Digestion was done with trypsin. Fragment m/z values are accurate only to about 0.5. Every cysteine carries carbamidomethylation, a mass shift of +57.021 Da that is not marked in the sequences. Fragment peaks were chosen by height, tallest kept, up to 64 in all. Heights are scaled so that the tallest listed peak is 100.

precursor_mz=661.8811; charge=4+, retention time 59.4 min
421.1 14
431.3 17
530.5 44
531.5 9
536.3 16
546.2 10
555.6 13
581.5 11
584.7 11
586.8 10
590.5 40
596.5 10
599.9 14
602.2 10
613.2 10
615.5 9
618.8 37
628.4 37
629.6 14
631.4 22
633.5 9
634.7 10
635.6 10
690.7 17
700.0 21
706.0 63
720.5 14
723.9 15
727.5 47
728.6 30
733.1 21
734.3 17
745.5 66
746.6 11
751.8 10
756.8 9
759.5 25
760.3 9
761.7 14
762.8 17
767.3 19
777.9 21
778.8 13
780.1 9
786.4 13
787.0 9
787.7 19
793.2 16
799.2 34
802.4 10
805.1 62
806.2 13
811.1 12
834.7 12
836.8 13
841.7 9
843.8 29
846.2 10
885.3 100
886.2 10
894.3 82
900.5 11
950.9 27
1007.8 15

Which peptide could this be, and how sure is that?
TILVIAEHDNKVLAPATLNTVAAAAK, probability 0.99

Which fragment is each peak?
431.3: y5, 530.5: y6, 531.5: y6 isotope, 599.9: y13^2+, 631.4: y7, 706.0: y15^2+ or b20^3+, 745.5: y8, 746.6: y8 isotope, 759.5: b14^2+, 799.2: b15-H2O^2+, 843.8: b16^2+, 894.3: b17^2+, 950.9: b18^2+, 1007.8: b19^2+

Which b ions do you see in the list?
b14, b16, b17, b18 and b19.

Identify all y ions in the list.
y5, y6, y7, y8 and y13.

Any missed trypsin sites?
1, namely after K11.